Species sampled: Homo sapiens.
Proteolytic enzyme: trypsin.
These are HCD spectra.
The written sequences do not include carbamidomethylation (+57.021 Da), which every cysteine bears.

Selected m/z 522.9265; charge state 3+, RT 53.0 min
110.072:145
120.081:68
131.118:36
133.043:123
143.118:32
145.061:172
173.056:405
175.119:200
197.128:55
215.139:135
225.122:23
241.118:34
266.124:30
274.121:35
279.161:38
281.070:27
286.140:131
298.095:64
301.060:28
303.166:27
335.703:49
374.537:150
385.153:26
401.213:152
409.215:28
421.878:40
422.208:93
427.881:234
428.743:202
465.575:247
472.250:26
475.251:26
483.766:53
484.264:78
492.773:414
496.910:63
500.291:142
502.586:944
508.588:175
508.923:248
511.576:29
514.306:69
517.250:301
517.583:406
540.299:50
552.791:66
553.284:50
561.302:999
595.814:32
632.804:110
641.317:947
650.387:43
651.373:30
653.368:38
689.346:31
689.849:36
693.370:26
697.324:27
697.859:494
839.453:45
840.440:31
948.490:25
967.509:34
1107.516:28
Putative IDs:
#1 [Carbamyl]-ELCHQWLRPER (0.99)
PTMs: carbamylation on the N-terminus
Formula: C67H103N23O19S
Calculated mass: 1565.7521 Da
Share of listed intensity explained: 70%
Cleavages seen: 9 of 10
Protein's organism: Homo sapiens
Precursor neutral mass: 1565.758 Da
Marked peaks: imm. H = 110.072, imm. C(cam) = 133.043, a1 = 145.061, b1 = 173.056, y1 = 175.119, int HQ = 266.124, int LC = 274.121, y4^2+ = 279.161, b2 = 286.140, int CH = 298.095, y5^2+ = 335.703, y8^3+ = 374.537, y3 = 401.213, y9^3+ = 427.881, y6^2+ = 428.743, y10^3+ = 465.575, y7-H2O^2+ = 483.766, y7-NH3^2+ = 484.264, y7^2+ = 492.773, precursor-NH3^3+ = 517.250, precursor-NH3^3+ M+1 = 517.583, y8-NH3^2+ = 552.791, y8^2+ = 561.302, y9-NH3^2+ = 632.804, y9^2+ = 641.317, y5-NH3 = 653.368, y10-NH3^2+ = 689.346, y10-NH3^2+ M+1 = 689.849, y10^2+ = 697.859, y6-NH3 = 839.453, y7-NH3 = 967.509